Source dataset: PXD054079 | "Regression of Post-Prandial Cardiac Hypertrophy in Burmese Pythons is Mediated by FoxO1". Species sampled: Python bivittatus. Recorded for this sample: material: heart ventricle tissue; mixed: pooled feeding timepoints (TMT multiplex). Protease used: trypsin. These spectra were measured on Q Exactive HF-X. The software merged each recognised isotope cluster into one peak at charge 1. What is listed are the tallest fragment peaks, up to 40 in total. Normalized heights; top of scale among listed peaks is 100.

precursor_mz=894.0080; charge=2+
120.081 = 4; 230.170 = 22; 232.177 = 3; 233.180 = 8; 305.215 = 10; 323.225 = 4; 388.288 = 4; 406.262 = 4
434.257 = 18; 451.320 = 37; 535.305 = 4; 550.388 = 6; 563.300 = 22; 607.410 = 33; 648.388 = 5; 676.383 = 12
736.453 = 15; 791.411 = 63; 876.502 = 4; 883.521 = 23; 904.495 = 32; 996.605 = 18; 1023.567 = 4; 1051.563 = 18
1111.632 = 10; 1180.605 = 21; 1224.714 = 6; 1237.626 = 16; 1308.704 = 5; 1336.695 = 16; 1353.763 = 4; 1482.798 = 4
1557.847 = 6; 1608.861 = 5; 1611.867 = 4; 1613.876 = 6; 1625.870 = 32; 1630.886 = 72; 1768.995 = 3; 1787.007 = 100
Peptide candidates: {"(+304.21)-EEIDIFEGVK(+304.21)": "confident"}
Modifications: a TMTpro tag on the N-terminus and a TMTpro tag on K10
Molecular formula: C69[13C]14H133N13[15N]4O25
Share of listed intensity explained: 74%
Backbone bonds with an ion: 9 of 9
Neutral mass: 1786.001 Da
Fragment ions: y1 451.320 | y2 550.388 | y3 607.410 | y4 736.453 | y5 883.521 | y6 996.605 | y7 1111.632 | y8 1224.714 | y9 1353.763 | b1 434.257 | b2 563.300 | b3 676.383 | b4 791.411 | b5 904.495 | b6 1051.563 | b7 1180.605 | b8 1237.626 | b9 1336.695 | a1 406.262 | a2 535.305 | a3 648.388 | a5 876.502 | a6 1023.567 | a9 1308.704 | precursor 1787.007 | Imm-F 120.081 | tag ion 305.215